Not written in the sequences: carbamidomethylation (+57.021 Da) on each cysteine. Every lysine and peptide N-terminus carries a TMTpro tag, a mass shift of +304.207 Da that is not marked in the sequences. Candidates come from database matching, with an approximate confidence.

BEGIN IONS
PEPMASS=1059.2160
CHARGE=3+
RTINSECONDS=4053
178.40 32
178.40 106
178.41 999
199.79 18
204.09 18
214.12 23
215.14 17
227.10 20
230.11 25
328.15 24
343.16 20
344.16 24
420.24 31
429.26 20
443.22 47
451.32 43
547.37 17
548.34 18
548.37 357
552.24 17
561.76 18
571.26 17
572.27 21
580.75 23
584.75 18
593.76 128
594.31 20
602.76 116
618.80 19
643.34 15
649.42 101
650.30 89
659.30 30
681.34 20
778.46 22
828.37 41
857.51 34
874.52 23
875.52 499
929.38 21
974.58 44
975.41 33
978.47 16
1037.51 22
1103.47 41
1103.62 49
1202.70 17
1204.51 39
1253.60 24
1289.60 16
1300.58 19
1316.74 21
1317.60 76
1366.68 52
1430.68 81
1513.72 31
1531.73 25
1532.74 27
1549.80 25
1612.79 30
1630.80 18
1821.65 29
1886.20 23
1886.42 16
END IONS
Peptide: DSSSM[+15.9949]M[+15.9949]QTLLTVTQNVEVPETPK (0.99)
Modifications: oxidation on M5 and oxidation on M6
Monoisotopic mass: 3174.6285 Da
Share of listed intensity explained: 52%
Bonds covered: 20 of 22
Source protein: Melanoma-associated antigen D2 (MAGED2, Q9UNF1)
Taxon: Homo sapiens
Measured neutral mass: 3174.626 Da
What each peak is:
451.32,y1
548.37,y2
649.42,y3
778.46,y4
875.52,y5
974.58,y6
1103.62,y7
1202.70,y8
1316.74,y9
420.24,b1
594.31,b3
681.34,b4
828.37,b5
975.41,b6
1103.47,b7
1204.51,b8
1317.60,b9
1430.68,b10
1531.73,b11
1630.80,b12
857.51,y5-H2O
429.26,y5-H2O^2
1253.60,b9-CH4SO
1300.58,b9-NH3
1366.68,b10-CH4SO
1513.72,b11-H2O
1612.79,b12-H2O
1289.60,a9
214.12,internal NV
215.14,internal TL
227.10,internal PE
230.11,internal QT
328.15,internal PET
343.16,internal NVE
344.16,internal TQN
443.22,internal VTQN
1532.74,b11+i

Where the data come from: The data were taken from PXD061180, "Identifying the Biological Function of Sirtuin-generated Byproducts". The sample was taken from Homo sapiens. Conditions of this sample: strain: HCT116; material: cell lysate; extract: soluble fraction after 48-58 °C heat gradient; multiplexed treatments: water control, O-acetyl-ADP-ribose, ADP-ribose, nicotinamide, NAD, AMP (1 mM each). Digestion was done with trypsin. Precursors were fragmented using HCD; instrument: Orbitrap Fusion Lumos.